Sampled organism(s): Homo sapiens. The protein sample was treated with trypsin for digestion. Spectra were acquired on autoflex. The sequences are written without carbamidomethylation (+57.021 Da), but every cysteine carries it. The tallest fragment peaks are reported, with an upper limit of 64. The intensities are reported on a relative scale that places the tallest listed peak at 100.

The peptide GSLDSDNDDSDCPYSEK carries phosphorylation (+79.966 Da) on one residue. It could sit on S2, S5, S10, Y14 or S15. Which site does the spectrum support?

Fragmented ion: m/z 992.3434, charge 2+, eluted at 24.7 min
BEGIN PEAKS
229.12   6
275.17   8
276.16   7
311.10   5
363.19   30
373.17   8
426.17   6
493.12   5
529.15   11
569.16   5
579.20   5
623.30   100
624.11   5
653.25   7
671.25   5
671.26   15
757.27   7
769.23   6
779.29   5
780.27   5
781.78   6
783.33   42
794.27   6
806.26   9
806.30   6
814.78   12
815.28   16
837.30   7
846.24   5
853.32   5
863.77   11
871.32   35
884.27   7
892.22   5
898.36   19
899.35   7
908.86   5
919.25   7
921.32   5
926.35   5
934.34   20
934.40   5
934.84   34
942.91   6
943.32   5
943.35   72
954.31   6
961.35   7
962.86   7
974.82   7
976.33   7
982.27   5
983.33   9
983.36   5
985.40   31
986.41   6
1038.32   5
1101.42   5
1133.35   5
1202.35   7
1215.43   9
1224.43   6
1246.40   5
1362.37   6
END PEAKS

S5 is the site: GSLDS[+79.9663]DNDDSDCPYSEK. What is seen for b4 at 373.17, y13 2+ at 806.26 and y14 2+ at 863.77 fits S5 and does not fit S2. b8 at 884.27, y8 at 985.40 and y10 at 1215.43 can be matched with the modification on S5, but not with it on S10. Take y5 at 623.30, y6 at 783.33 and y8 at 985.40: this evidence fits S5 and not Y14.

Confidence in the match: confident, 99%
Marked peaks: 623.30 is y5, 943.35 is precursor-H3PO4 2+, 783.33 is y6, 871.32 is y15-H3PO4 2+, 985.40 is y8, 363.19 is y3, 898.36 is y7, 815.28 is y14-H3PO4 2+ isotope, 671.26 is b7-H3PO4, 814.78 is y14-H3PO4 2+, 863.77 is y14 2+, 983.33 is precursor-H2O 2+, 806.26 is y13 2+, 1215.43 is y10, 373.17 is b4, 757.27 is y13-H3PO4 2+, 884.27 is b8, 276.16 is y2, 769.23 is b7, 982.27 is b9-NH3